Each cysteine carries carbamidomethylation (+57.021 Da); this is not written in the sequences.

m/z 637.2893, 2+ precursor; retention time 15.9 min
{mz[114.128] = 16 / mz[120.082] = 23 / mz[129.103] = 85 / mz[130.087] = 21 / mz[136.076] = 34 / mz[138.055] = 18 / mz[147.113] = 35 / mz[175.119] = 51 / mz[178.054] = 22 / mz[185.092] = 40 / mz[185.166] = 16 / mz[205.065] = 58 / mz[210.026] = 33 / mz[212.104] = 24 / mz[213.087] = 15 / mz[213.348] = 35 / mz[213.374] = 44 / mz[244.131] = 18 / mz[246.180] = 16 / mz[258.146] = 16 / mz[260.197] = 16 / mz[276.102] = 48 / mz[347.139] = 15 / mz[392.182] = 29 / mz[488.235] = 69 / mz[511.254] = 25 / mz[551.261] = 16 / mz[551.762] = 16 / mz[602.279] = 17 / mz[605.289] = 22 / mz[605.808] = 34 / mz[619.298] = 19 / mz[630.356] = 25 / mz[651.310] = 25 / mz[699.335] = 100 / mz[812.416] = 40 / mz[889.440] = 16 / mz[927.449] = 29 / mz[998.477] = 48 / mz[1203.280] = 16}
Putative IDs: {"M[+15.9949]GAADLPNPDEK": 0.99}
PTMs: oxidation on M1 | Formula: C52H84N14O21S | Theoretical neutral mass: 1272.5656 Da | Mass error: -1.2 ppm | Bonds covered: 8 of 11 | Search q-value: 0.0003 | Stretches of unproven order: M1-G2, P9-E11
Peaks accounted for: 129.103 y_1-H2O | 130.087 y_1-NH3 | 147.113 y_1 | 205.065 b_2 | 212.104 b_3-CH4SO | 258.146 y_2-H2O | 276.102 b_3 | 347.139 b_4 | 488.235 y_4 | 511.254 b_6-CH4SO | 602.279 y_5 | 605.289 parent-CH4SO^2 | 699.335 y_6 | 812.416 y_7 | 927.449 y_8 | 998.477 y_9

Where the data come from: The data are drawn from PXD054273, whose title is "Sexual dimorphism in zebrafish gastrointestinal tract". Biological source: Danio rerio. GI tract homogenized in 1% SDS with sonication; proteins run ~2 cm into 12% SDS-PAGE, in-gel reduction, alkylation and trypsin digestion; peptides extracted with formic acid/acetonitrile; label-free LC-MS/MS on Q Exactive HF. Recorded for this sample: material: gastrointestinal tract. The enzyme used for digestion was trypsin. The instrument was Q Exactive HF, and the fragmentation method was HCD.